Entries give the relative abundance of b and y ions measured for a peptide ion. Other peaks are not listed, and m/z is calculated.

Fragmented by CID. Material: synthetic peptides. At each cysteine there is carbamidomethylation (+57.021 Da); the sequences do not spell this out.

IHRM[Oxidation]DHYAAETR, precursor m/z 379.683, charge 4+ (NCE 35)
  (126.079,1) b2(2+)
  (136.422,18) b3(3+)
  (138.587,1) y2(2+)
  (175.119,2) y1
  (185.434,1) b4(3+)
  (204.129,1) b3(2+)
  (238.627,4) y4(2+)
  (251.150,3) b2
  (269.462,2) b6(3+)
  (274.145,3) y5(2+)
  (276.167,36) y2
  (283.140,1) y7(3+)
  (323.817,42) b7(3+)
  (335.160,3) b5(2+)
  (347.496,100) b8(3+)
  (355.677,14) y6(2+)
  (371.175,42) b9(3+)
  (403.690,77) b6(2+)
  (405.209,39) y3
  (407.251,1) b3
  (414.189,12) b10(3+)
  (422.528,18) y10(3+)
  (424.206,3) y7(2+)
  (468.214,74) y11(3+)
  (476.246,76) y4
  (481.720,1) y8(2+)
  (485.222,55) b7(2+)
  (520.740,27) b8(2+)
  (547.283,15) y5
  (555.238,2) y9(2+)
  (556.259,24) b9(2+)
  (620.780,2) b10(2+)
  (633.288,1) y10(2+)
  (669.314,2) b5
  (671.304,1) b11(2+)
  (710.347,1) y6
  (806.373,1) b6
  (847.406,1) y7

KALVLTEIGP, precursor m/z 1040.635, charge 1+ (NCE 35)
  (313.223,1) b3
  (412.292,1) b4
  (415.219,1) y4
  (516.266,1) y5
  (525.376,5) b5
  (626.424,5) b6
  (629.350,1) y6
  (728.419,1) y7
  (755.466,24) b7
  (841.503,1) y8
  (868.550,100) b8
  (912.540,1) y9
  (925.572,73) b9

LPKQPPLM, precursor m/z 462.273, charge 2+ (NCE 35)
  (150.058,4) y1
  (211.144,5) b2
  (234.152,1) b4(2+)
  (263.142,2) y2
  (282.679,1) b5(2+)
  (331.205,7) b6(2+)
  (339.239,4) b3
  (357.204,1) y6(2+)
  (360.195,6) y3
  (387.747,15) b7(2+)
  (405.731,100) y7(2+)
  (457.248,4) y4
  (467.298,4) b4
  (564.350,4) b5
  (585.307,1) y5
  (661.403,4) b6
  (713.401,12) y6
  (774.487,12) b7
  (810.454,9) y7

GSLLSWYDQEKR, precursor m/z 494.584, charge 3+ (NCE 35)
  (145.061,1) b2
  (152.111,1) y2(2+)
  (175.119,1) y1
  (258.145,7) b3
  (280.661,1) y4(2+)
  (303.214,1) y2
  (338.175,2) y5(2+)
  (371.229,11) b4
  (419.706,6) y6(2+)
  (432.257,1) y3
  (458.261,4) b5
  (512.746,12) y7(2+)
  (556.262,100) y8(2+)
  (560.315,1) y4
  (612.804,47) y9(2+)
  (644.340,1) b6
  (654.317,1) b11(2+)
  (669.346,42) y10(2+)
  (675.342,1) y5
  (807.404,1) b7
  (838.405,1) y6
  (922.430,1) b8
  (1050.489,1) b9
  (1179.532,1) b10

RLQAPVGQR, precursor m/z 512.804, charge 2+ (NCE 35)
  (175.119,40) y1
  (230.137,1) y4(2+)
  (235.148,1) b4(2+)
  (270.192,7) b2
  (278.664,2) y5(2+)
  (283.674,7) b5(2+)
  (303.178,4) y2
  (314.182,1) y6(2+)
  (333.208,1) b6(2+)
  (360.199,9) y3
  (361.719,4) b7(2+)
  (378.212,1) y7(2+)
  (398.251,25) b3
  (459.267,3) y4
  (469.288,62) b4
  (556.320,42) y5
  (566.341,6) b5
  (627.357,34) y6
  (665.409,100) b6
  (722.431,37) b7
  (755.416,41) y7
  (850.489,67) b8
  (868.500,67) y8

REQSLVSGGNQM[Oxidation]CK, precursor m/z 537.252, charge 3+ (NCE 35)
  (154.075,1) y2(2+)
  (251.124,10) b4(2+)
  (286.151,2) b2
  (291.622,2) y4(2+)
  (307.143,11) y2
  (307.666,5) b5(2+)
  (348.644,10) y5(2+)
  (357.201,41) b6(2+)
  (377.155,10) y6(2+)
  (400.717,30) b7(2+)
  (405.665,31) y7(2+)
  (414.210,6) b3
  (429.227,8) b8(2+)
  (449.181,100) y8(2+)
  (454.179,18) y3
  (457.738,12) b9(2+)
  (498.716,18) y9(2+)
  (501.242,28) b4
  (514.760,13) b10(2+)
  (555.258,8) y10(2+)
  (578.789,18) b11(2+)
  (582.237,8) y4
  (614.326,44) b5
  (652.307,26) b12(2+)
  (662.803,4) y12(2+)
  (696.280,14) y5
  (713.394,53) b6
  (727.324,3) y13(2+)
  (732.322,28) b13(2+)
  (753.302,18) y6
  (800.426,15) b7
  (810.323,20) y7
  (857.448,4) b8
  (897.355,35) y8
  (914.469,2) b9
  (996.424,2) y9
  (1028.512,1) b10
  (1156.571,1) b11

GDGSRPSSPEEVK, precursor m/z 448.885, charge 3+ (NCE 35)
  (147.113,1) y1
  (173.056,6) b2
  (188.116,1) y3(2+)
  (230.077,1) b3
  (237.109,1) b5(2+)
  (246.181,5) y2
  (285.635,1) b6(2+)
  (301.163,27) y5(2+)
  (317.109,1) b4
  (329.151,1) b7(2+)
  (344.679,3) y6(2+)
  (372.667,3) b8(2+)
  (375.224,1) y3
  (388.195,1) y7(2+)
  (421.194,1) b9(2+)
  (473.210,1) b5
  (504.266,1) y4
  (514.772,10) y9(2+)
  (550.236,5) b11(2+)
  (558.288,11) y10(2+)
  (570.263,1) b6
  (586.799,100) y11(2+)
  (599.770,1) b12(2+)
  (601.319,13) y5
  (644.312,1) y12(2+)
  (657.295,1) b7
  (688.351,1) y6
  (744.327,1) b8
  (775.383,1) y7
  (872.436,1) y8
  (1028.537,1) y9